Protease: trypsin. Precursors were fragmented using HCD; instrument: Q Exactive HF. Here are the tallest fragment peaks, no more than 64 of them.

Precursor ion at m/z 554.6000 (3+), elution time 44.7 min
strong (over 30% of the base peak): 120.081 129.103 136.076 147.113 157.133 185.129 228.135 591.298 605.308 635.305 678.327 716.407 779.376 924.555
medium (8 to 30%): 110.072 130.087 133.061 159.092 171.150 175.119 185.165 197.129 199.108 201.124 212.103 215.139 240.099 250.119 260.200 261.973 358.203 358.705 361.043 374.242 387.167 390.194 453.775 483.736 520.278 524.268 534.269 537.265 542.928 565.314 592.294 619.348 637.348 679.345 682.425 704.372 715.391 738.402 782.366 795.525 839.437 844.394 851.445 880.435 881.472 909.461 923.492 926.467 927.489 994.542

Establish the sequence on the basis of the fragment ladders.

Precursor m/z = 554.6000, charge = 3+, neutral mass = 1660.778 Da.

Beginning at water plus a proton (19.018), read the y ions from the C-terminus:
y1 147.113: +128.095 = K
y2 260.200: +113.087 = L/I
y? 374.242: +114.042 = a mass that would fit N, or G + G
y? 534.269: +160.027 = C(+57.02)
y? 591.298: +57.029 = G
y? 678.327: +87.029 = S
y? 779.376: +101.049 = T
y? 880.435: +101.059 = T
From: last y ion; to: whole peptide (MH+); difference: 781.35 = residues left unassigned

b series from the N-terminal end, starting value H+ (1.007):
b? 520.278: +519.271 = residues left unassigned
b? 635.305: +115.027 = D
b? 782.366: +147.061 = F

Together the steps give [519.271]DFTTSGC[+57.0215][114.042]LK, with each open stretch written as its mass. Leu and Ile weigh the same, so both are written L.

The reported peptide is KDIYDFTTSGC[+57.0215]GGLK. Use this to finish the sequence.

519.271: KDIY, 519.269 by calculation
114.042: GG, 114.043 by calculation
Its calculated mass is 1660.777 Da, and the precursor gives 1660.778.

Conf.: secure
Fragment assignments:
147.113,y1
260.200,y2
374.242,y4
534.269,y5
591.298,y6
678.327,y7
779.376,y8
390.194,y8(2+)
880.435,y9
520.278,b4
635.305,b5
782.366,b6
129.103,y1-18
130.087,y1-17
483.736,b8-18(2+)
228.135,internal-GGL
120.081,F immonium
136.076,Y immonium